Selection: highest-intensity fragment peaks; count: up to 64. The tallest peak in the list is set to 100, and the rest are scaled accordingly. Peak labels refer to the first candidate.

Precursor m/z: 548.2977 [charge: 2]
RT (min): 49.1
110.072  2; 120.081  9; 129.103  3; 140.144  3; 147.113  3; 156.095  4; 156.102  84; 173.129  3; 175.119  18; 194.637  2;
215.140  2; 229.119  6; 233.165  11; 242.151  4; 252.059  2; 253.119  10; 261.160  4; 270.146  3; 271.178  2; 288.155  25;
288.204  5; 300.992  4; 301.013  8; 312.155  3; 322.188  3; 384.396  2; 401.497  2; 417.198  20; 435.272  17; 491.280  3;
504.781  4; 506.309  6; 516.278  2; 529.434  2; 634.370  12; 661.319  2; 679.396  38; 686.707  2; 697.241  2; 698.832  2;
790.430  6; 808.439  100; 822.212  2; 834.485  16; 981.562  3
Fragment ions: 175.119 = y1, 288.204 = y2, 435.272 = y3, 679.396 = y5, 808.439 = y6, 504.781 = y7^2, 288.155 = b2, 417.198 = b3, 661.319 = b5, 271.178 = y2-17, 790.430 = y6-18, 270.146 = b2-18, 233.165 = internal LF-28, 261.160 = internal LF, 120.081 = Imm-F
Suggested sequence: SK[+72.0211]EMLFIR
Reliability: 0.90
Mods: lactylation on K2 | Theoretical neutral mass: 1094.5794 Da | Precursor mass error: +1.3 ppm | Share of listed intensity explained: 57% | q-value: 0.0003 | Source protein: Succinate-semialdehyde dehydrogenase, mitochondrial (LOC113208292, A0A6J1SJ92) | Neutral mass: 1094.581 Da

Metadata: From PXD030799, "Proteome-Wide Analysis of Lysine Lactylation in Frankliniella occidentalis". Organism: Frankliniella sp. BIOUG14947-G11. Sample details: material: whole insect; extract: anti-lactyllysine immunoaffinity enrichment. Enzyme: trypsin. Fragmentation was carried out by HCD, with Q Exactive HF as the instrument.